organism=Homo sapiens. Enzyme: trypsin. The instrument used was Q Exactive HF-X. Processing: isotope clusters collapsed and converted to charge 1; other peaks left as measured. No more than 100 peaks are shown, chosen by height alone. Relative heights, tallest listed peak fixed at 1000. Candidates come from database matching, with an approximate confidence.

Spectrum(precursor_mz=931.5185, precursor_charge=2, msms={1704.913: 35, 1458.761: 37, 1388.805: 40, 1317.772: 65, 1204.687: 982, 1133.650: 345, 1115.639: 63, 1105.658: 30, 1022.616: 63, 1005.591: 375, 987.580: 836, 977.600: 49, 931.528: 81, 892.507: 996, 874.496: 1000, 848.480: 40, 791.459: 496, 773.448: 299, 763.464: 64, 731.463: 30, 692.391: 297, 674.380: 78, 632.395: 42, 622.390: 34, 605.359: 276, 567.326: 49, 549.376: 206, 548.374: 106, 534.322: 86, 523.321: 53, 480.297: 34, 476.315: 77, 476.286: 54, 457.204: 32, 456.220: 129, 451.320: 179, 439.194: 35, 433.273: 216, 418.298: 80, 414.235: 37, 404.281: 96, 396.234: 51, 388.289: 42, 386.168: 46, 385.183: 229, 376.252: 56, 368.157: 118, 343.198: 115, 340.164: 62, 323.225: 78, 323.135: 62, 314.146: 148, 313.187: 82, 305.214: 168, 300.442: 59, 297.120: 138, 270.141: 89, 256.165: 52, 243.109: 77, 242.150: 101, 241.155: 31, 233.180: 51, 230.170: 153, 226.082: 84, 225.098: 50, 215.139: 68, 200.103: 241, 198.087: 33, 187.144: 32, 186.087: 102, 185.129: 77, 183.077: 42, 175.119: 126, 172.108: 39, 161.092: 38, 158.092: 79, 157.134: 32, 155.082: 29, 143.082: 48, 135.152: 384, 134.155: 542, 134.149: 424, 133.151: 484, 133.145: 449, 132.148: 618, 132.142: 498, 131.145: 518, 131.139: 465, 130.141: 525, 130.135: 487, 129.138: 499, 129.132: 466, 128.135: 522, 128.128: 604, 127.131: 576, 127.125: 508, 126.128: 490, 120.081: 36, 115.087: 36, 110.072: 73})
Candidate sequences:
- [TMTpro]-QTASVTLQAIAAQNAA (prob. 0.99)
Error: -0.3 ppm
Intensity explained: 86%
Cleavages seen: 12 of 15
Protein: MICOS complex subunit MIC60 (IMMT, Q16891)
Protein positions: 230-245
Taxon: Homo sapiens
Measured neutral mass: 1861.022 Da
Order taken from the database: A12-N14
Marked peaks:
126.13,reporter
127.13,reporter
127.13,reporter
128.13,reporter
128.14,reporter
129.13,reporter
129.14,reporter
130.14,reporter
130.14,reporter
131.14,reporter
131.15,reporter
132.14,reporter
132.15,reporter
133.15,reporter
133.15,reporter
134.15,reporter
134.16,reporter
135.15,reporter
143.08,y2-H2O
157.13,internal-AI-CO
158.09,internal-NA-CO
161.09,y2
172.11,internal-QA-CO
185.13,internal-AI
186.09,internal-NA
187.14,internal-TL-CO
200.10,internal-QA
215.14,internal-TL
242.15,internal-LQ
243.11,internal-QN
256.17,internal-AIA
305.21,whole tag
313.19,internal-LQA
314.15,internal-AQN
343.20,internal-TLQ
385.18,y4-H2O
386.17,y4-NH3
414.24,internal-TLQA
433.27,b1
457.20,y5-NH3
534.32,b2
605.36,b3
674.38,b4-H2O
692.39,b4
763.46,a5
773.45,b5-H2O
791.46,b5
874.50,b6-H2O
892.51,b6
977.60,a7
987.58,b7-H2O
1005.59,b7
1105.66,a8
1115.64,b8-H2O
1133.65,b8
1204.69,b9
1317.77,b10
1388.81,b11